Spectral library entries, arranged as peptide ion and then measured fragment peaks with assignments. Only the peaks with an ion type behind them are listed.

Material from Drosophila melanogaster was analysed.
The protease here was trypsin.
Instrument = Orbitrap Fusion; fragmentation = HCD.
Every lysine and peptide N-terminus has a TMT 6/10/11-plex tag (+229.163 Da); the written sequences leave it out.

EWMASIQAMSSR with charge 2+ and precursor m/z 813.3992
1267.591   45.9 "y11"
1250.576   4.1 "y11-NH3"
1249.576   3.7 "y11-H2O"
1146.580   11.6 "b8"
1081.512   33.6 "y10"
1075.544   21.0 "b7"
1063.502   2.8 "y10-H2O"
1047.548   3.2 "a7"
950.472   37.0 "y9"
947.485   24.0 "b6"
932.462   4.0 "y9-H2O"
929.475   14.7 "b6-H2O"
919.491   7.1 "a6"
879.435   24.0 "y8"
834.401   72.2 "b5"
816.391   33.1 "b5-H2O"
806.407   7.1 "a5"
804.396   11.0 "precursor-H2O^2"
792.403   11.8 "y7"
747.369   42.9 "b4"
719.374   5.7 "a4"
679.318   13.1 "y6"
676.332   45.9 "b3"
662.292   5.2 "y6-NH3"
648.338   10.0 "a3"
551.260   13.8 "y5"
545.292   50.3 "b2"
534.234   4.4 "y5-NH3"
517.297   21.7 "a2"
480.223   8.4 "y4"
476.196   2.7 "internal WMAS"
463.197   6.8 "y4-NH3"
400.219   9.7 "internal ASIQ"
389.164   6.2 "internal WMA"
359.212   100.0 "b1"
349.183   8.9 "y3"
332.156   13.4 "y3-NH3"
331.217   57.7 "a1"
331.173   2.5 "y3-H2O"
331.143   6.1 "internal QAM"
329.182   6.5 "internal SIQ"
318.127   5.2 "internal WM"
313.187   4.7 "internal IQA"
290.132   4.9 "internal WM-CO"
290.117   4.7 "internal MAS"
272.106   3.7 "internal MAS-H2O"
262.151   9.2 "y2"
245.124   12.7 "y2-NH3"
242.150   6.6 "internal IQ"
230.170   91.1 "whole tag"
203.085   3.5 "internal MA"
201.123   4.1 "internal SI"
200.103   7.2 "internal QA"
175.119   33.6 "y1"
175.071   2.7 "internal SS"
173.128   4.3 "internal SI-CO"
172.108   2.6 "internal QA-CO"
159.092   11.0 "imm. W"
158.092   14.2 "y1-NH3"
How sure: confident